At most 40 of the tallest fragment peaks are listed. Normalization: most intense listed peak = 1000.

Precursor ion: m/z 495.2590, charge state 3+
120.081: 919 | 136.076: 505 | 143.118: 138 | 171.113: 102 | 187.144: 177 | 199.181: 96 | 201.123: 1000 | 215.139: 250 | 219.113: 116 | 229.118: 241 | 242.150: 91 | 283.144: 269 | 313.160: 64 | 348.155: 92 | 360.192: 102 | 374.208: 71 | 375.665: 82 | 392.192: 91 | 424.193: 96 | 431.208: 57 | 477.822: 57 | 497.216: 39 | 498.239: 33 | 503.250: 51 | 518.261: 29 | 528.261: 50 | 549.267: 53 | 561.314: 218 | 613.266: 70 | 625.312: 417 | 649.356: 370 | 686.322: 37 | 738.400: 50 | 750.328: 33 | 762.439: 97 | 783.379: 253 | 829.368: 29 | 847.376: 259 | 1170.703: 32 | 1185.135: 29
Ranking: {"DLGLAFEIPPHM(+15.99)K": "highly likely"}
Modified residues: oxidation on M12
Precursor mass error: +0.7 ppm
Explained intensity: 53%
Bond coverage: 5 of 12
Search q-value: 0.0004
Species: Homo sapiens
Neutral mass: 1482.755 Da
Explained peaks:
F immonium 120.081
int. LG-28 143.118
int. LG 171.113
a2 201.123
int. AF 219.113
b2 229.118
int. GLA 242.150
y5^2 313.160
int. AFE 348.155
y3 431.208
y4 528.261
y5-64 561.314
y5 625.312
y6 738.400

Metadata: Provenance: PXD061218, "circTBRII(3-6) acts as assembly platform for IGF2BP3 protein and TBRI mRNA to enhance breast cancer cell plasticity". Sample source (organism): Homo sapiens. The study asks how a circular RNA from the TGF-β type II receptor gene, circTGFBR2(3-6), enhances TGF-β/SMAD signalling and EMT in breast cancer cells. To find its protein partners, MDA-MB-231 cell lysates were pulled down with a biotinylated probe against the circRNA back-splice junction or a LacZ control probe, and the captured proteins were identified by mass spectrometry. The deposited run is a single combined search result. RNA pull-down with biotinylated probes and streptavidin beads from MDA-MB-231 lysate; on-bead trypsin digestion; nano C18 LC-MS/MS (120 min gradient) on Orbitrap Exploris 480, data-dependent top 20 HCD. Conditions of this sample: strain: MDA-MB-231; material: cell lysate; extract: RNA pull-down with biotinylated antisense probe, on-bead tryptic digest. Enzyme used for proteolysis: trypsin. Measured on Orbitrap Exploris 480 (HCD).